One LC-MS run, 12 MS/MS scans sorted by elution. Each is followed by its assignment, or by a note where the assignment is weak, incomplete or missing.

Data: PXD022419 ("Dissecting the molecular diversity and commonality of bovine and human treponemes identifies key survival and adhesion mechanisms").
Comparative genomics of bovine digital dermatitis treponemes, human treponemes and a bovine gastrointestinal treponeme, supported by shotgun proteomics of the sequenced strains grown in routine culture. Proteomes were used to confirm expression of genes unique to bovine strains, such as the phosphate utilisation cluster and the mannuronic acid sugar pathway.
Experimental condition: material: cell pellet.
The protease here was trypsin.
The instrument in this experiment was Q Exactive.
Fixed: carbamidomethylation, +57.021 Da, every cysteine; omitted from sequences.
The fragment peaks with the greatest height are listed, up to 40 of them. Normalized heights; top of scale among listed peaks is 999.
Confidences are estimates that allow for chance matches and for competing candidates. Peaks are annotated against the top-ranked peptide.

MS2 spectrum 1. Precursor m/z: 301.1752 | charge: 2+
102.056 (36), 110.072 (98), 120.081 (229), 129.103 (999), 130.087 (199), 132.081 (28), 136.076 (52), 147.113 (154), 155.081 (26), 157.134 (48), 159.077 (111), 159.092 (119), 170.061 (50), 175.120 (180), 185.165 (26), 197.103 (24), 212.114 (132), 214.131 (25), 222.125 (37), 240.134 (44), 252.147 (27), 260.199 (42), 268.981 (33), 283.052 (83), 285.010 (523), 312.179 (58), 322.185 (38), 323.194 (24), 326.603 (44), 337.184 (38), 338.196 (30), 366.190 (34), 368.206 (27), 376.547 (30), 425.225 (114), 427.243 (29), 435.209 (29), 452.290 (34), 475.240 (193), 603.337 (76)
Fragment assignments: none
Proposed peptide: no confident match

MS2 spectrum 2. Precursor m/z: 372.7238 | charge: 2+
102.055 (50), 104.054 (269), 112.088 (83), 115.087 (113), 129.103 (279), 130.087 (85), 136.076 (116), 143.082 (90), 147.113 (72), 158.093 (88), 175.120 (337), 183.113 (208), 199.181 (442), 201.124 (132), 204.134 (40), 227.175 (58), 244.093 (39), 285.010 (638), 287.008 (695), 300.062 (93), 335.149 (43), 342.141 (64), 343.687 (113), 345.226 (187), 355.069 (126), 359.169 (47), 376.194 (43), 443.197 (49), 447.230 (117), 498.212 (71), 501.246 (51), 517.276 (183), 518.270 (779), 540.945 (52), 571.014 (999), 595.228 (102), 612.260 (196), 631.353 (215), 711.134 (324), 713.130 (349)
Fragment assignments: y1 175.120 | y3 376.194 | y4 447.230 | y5 518.270 | y6 631.353 | b2 227.175 | y1-NH3 158.093 | y3-NH3 359.169 | y5-NH3 501.246 | a2 199.181 | imm R-NH3 112.088
Proposed peptide: ILAASNR
Est. probability: 95%
Matched intensity: 28%
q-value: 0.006
Protein match: ABC transporter ATP-binding protein (FUT82_14155, A0A7H8VSK8)

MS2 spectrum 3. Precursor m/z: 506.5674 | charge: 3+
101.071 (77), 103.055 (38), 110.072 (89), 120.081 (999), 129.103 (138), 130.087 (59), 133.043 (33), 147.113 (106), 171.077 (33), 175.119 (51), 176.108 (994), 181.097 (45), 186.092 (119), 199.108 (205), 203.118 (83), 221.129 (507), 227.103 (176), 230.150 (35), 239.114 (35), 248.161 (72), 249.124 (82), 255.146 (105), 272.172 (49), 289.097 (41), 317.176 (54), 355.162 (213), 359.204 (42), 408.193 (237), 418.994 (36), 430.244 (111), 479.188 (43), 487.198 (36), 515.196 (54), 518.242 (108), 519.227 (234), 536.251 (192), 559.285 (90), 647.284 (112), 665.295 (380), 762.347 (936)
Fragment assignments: y1 175.119 | y2 272.172 | y3 359.204 | y4 430.244 | y5 559.285 | y2-NH3 255.146 | imm Q 101.071 | imm H 110.072 | imm F 120.081
Proposed peptide: SGFTHNDAQEASPR at M+1
Est. probability: 85%
Close rivals: another sequence or form (15%)
Matched intensity: 23%
Another precursor seems to contribute: FTPEQCTK [z=2] - y1 147.113 | y2 248.161 | b2 249.124 | y3 408.193 | y4 536.251 | y5 665.295 | y6 762.347

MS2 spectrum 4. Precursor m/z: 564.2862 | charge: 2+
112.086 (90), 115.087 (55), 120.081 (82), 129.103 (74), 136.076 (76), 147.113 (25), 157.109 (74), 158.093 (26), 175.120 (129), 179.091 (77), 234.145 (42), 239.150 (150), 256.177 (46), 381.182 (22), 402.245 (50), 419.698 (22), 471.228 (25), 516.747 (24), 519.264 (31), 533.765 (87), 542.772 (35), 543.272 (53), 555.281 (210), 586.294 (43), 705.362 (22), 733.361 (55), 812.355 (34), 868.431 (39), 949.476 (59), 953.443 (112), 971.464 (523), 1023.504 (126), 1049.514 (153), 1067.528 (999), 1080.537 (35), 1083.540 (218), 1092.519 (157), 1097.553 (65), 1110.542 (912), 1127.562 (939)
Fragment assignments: none
Proposed peptide: no peptide assigned

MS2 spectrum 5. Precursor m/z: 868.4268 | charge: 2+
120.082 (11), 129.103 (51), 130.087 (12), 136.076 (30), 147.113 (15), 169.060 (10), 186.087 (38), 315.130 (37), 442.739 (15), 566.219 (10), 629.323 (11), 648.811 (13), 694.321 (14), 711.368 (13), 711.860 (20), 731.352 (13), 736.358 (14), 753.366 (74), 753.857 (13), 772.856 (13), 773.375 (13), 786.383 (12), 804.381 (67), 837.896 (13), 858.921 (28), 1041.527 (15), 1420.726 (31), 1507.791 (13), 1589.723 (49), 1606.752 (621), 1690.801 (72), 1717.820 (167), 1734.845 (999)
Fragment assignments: none
Proposed peptide: not identified

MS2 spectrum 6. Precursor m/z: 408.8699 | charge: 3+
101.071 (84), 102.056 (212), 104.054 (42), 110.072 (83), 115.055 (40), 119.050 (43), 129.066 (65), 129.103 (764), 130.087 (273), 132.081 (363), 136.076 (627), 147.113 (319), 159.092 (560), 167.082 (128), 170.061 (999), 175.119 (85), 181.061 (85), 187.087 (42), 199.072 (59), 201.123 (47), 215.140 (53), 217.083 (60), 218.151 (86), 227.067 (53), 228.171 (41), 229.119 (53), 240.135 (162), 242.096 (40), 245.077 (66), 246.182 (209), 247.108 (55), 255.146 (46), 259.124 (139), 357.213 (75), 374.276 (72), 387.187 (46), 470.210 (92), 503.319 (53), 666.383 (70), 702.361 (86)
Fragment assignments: y1 147.113 | y2 246.182 | y3 374.276 | y4 503.319 | y5 666.383 | y1-H2O 129.103 | y1-NH3 130.087 | y2-H2O 228.171 | internal-EKV 357.213 | imm Q 101.071 | imm E 102.056 | imm Y 136.076 | imm W 159.092
Proposed peptide: WQDEYEKVK
Est. probability: 85%
Close rivals: WQEDYKEVK (10%)
Different peptides fit this precursor.
Matched intensity: 52%
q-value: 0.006
Protein match: Protein translocase subunit SecA (secA, A0AAE6M922)

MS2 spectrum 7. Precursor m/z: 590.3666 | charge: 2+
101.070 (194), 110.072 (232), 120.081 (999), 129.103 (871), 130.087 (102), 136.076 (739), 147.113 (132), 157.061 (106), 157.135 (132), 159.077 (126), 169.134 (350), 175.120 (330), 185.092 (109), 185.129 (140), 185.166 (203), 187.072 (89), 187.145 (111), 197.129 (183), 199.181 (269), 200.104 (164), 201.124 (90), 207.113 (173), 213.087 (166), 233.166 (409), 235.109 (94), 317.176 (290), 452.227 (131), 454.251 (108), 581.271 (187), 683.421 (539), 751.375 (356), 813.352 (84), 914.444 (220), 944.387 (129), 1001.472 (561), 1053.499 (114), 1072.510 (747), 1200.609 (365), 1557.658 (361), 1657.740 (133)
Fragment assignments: y1 175.120 | y7 683.421 | b2 185.129 | a2 157.135 | imm Q 101.070
Proposed peptide: ALAQIPVIGAAR
Est. probability: 50%
Close rivals: another sequence or form (50%)
Another precursor seems to contribute: IFDPVKASYGIENYR [z=3] - y3 452.227 | y4 581.271 | y6 751.375 | y8 1001.472 | y9 1072.510

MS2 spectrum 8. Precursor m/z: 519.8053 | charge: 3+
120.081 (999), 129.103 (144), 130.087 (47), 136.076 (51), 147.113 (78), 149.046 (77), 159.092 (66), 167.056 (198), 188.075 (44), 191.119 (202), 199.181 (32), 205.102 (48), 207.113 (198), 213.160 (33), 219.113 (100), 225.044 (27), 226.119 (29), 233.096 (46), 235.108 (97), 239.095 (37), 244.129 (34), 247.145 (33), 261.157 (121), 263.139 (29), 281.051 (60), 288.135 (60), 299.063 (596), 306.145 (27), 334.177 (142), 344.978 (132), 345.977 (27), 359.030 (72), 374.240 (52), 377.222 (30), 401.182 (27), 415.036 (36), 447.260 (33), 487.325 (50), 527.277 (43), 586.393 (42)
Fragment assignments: none
Proposed peptide: no confident match

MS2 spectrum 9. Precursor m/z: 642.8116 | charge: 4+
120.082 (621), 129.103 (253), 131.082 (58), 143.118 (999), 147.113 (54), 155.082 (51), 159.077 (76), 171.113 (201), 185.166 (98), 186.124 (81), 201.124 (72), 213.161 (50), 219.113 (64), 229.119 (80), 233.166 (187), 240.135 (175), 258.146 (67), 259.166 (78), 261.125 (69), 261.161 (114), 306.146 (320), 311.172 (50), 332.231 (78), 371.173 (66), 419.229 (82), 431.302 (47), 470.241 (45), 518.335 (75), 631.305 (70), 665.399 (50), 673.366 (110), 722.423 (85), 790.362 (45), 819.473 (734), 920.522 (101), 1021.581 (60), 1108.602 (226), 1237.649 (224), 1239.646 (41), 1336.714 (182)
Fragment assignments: none
Proposed peptide: unidentified
Seems to contain ions of: GISAFIVESTTPGFSVGKK [z=3] - y1 147.113 | b2 171.113 | b3 258.146 | y3 332.231 | y6 665.399 | y7 722.423 | y8 819.473 | y9 920.522 | y11 1108.602 | y12 1237.649 | y13 1336.714

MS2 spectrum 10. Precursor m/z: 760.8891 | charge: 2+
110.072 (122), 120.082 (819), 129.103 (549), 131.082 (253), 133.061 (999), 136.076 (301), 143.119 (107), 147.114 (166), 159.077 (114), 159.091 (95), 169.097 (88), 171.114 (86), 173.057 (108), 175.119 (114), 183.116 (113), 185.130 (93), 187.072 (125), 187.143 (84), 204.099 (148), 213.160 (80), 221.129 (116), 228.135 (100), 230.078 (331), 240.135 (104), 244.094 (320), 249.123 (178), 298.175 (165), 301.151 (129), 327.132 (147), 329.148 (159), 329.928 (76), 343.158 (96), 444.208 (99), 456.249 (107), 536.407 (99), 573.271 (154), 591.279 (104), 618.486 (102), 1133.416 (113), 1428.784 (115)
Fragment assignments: none
Proposed peptide: unassigned

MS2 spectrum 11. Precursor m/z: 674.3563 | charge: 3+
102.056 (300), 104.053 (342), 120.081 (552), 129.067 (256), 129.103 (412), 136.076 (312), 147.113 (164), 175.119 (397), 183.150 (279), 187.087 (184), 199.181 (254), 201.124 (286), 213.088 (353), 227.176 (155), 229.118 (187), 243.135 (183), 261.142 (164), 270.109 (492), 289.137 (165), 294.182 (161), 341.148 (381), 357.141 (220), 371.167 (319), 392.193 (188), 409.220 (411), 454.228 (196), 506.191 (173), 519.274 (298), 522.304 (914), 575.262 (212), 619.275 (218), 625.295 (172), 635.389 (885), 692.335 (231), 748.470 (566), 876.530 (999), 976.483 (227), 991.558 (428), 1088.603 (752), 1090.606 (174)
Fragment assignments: none
Proposed peptide: no reliable match
Seems to contain ions of: MSESAIIEAPDGALIIFSR [z=3] - y1 175.119 | y3 409.220 | b5 506.191 | y4 522.304 | b6 619.275 | y5 635.389 | y6 748.470 | y8 876.530 | y9 991.558 | y10 1088.603

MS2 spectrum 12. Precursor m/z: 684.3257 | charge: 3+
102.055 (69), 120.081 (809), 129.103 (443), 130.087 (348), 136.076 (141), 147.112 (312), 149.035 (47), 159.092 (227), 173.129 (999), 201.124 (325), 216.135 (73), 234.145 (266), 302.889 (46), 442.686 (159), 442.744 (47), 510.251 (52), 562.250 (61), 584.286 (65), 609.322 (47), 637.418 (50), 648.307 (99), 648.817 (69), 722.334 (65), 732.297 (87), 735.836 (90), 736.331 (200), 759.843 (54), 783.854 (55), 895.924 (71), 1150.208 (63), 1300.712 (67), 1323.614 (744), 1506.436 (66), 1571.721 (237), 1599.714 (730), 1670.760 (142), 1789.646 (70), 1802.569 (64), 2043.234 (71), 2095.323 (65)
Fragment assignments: none
Proposed peptide: no peptide assigned